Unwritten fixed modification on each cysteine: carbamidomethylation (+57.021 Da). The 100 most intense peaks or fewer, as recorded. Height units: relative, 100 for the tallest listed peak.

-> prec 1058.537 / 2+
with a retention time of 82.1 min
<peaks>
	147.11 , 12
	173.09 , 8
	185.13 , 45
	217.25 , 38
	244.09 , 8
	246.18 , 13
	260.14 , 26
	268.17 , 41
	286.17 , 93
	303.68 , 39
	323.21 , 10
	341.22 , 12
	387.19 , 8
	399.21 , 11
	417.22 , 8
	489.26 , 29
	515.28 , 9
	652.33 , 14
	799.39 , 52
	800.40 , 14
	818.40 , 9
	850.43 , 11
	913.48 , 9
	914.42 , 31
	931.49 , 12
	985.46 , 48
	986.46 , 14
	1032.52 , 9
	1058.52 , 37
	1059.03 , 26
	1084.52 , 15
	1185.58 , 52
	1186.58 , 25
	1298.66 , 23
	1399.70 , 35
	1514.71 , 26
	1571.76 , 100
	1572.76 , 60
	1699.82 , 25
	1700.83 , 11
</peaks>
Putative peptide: IATMKGDTITVADFYNEVK
Probability: 99%
Matched intensity: 83%
Bond coverage: 16 of 18
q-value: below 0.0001
Neutral mass: 2115.059 Da
What each peak is:
1571.76,y14+
286.17,b3+
1572.76,y14+ isotope
799.39,y6+
1185.58,y10+
985.46,y8+
185.13,b2+
268.17,b3-H2O+
1399.70,y12+
914.42,y7+
489.26,y4+
260.14,internal MK
1514.71,y13+
1699.82,y15+
1186.58,y10+ isotope
1298.66,y11+
1084.52,y9+
800.40,y6+ isotope
986.46,y8+ isotope
652.33,y5+
246.18,y2+
147.11,y1+
931.49,b9+
1700.83,y15+ isotope
850.43,y15++
399.21,b4-H2O+
913.48,b9-H2O+
1032.52,b10+
818.40,b8+
417.22,b4+
244.09,internal NE
173.09,internal AT

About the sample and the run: The sample material stems from Streptococcus mutans serotype C. Recorded for this sample: material: cytoplasmic membrane; medium: Terleckyj defined medium; genotype: wild type. Digestion of the proteins employed trypsin. The spectra were recorded on Q Exactive HF.